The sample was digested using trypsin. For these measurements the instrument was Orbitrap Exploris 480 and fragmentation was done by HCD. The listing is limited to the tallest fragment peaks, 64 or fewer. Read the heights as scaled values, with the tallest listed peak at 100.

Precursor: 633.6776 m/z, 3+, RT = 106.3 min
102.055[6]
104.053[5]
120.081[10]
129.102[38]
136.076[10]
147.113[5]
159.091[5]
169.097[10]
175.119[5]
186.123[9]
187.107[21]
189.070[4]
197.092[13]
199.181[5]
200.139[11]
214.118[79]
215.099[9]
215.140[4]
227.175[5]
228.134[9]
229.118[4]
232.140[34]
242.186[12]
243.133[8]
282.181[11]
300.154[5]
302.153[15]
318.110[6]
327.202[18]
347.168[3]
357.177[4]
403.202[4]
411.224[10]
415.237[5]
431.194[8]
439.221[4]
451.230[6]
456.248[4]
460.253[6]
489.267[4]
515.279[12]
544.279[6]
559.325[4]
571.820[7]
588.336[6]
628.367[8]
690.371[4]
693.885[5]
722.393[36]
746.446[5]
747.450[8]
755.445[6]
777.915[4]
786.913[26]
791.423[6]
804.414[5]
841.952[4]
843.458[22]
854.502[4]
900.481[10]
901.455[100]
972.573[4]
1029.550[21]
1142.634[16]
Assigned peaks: 175.119 y1+ +R, 232.140 y2+ +G, 347.168 y3+ +D, 460.253 y4+ +I, 559.325 y5+ +V, 901.455 y8+ +PNM, 451.230 y8++, 1029.550 y9+ +K, 515.279 y9++, 1142.634 y10+ +L, 571.820 y10++, 628.367 y11++ +I, 693.885 y12++ +M, 722.393 y13++ +G, 786.913 y14++ +E, 843.458 y15++ +L, 900.481 y16++ +N, 214.118 b2+ +VN, 327.202 b3+ +L, 456.248 b4+ +E, 777.915 y14-H2O++, 197.092 b2-NH3+, 439.221 b4-NH3+, 186.123 a2+, 189.070 int. GM, 199.181 int. IL-CO, 200.139 int. NL-CO, 215.140 int. LE-CO, 227.175 int. IL, 228.134 int. NL, 229.118 int. ID, 242.186 int. LK, 243.133 int. LE, 300.154 int. LEG, 302.153 int. GMI, 318.110 int. EGM, 357.177 int. NLE, 415.237 int. GMIL, 431.194 int. LEGM, 102.055 immonium E, 104.053 immonium M
Peptide: VNLEGMILKPNMVIDGR
How sure: secure
Elemental formula: C82H143N23O24S2
Calculated mass: 1898.0118 Da
Mass error: -0.4 ppm
Share of listed intensity explained: 74%
Backbone bonds with an ion: 14 of 16
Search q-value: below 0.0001
Stretches of unproven order: P10-M12